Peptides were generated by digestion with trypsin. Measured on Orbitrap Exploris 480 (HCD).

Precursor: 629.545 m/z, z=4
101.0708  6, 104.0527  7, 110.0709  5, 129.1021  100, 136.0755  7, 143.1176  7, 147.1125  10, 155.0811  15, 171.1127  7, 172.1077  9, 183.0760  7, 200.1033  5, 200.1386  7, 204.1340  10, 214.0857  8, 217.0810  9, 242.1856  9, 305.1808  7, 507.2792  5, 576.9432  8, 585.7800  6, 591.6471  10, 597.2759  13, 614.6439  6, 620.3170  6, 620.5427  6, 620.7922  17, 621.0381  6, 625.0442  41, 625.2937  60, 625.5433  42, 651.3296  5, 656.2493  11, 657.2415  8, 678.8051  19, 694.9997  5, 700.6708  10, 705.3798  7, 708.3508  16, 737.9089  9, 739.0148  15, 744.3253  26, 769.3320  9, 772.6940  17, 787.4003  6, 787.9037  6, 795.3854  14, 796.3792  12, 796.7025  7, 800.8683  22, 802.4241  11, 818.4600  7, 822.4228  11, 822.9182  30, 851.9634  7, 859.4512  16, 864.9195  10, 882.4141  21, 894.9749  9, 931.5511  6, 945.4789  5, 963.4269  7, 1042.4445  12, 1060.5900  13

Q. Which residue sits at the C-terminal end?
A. Lysine, K.

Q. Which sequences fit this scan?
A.
1) QATDEEIKLMADKC(+57.02)SSGGSTTTGK (secure)

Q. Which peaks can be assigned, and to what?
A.
147.1125	y1
204.1340	y2
305.1808	y3
507.2792	y5
651.3296	y7
708.3508	y8
795.3854	y9
882.4141	y10
1042.4445	y11
585.7800	y12²⁺
678.8051	y14²⁺
744.3253	y15²⁺
800.8683	y16²⁺
864.9195	y17²⁺
576.9432	y17³⁺
614.6439	y18³⁺
700.6708	y20³⁺
739.0148	y21³⁺
772.6940	y22³⁺
796.3792	y23³⁺
200.1033	b2
129.1021	y1-H2O
183.0760	b2-NH3
656.2493	b6-H2O
657.2415	b6-NH3
769.3320	b7-H2O
101.0708	a1
172.1077	a2
625.0442	prec-H2O⁴⁺
625.2937	prec-NH3⁴⁺
217.0810	int TD
242.1856	int IK
104.0527	M immonium
625.5433	prec-NH3⁴⁺ 13C

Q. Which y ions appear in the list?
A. y1, y2, y3, y5, y7, y8, y9, y10, y11, y12, y14, y15, y16, y17, y18, y20, y21, y22 and y23.

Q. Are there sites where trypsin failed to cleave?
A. Number missed: 2, directly after K8 and K13.

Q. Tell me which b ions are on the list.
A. b2.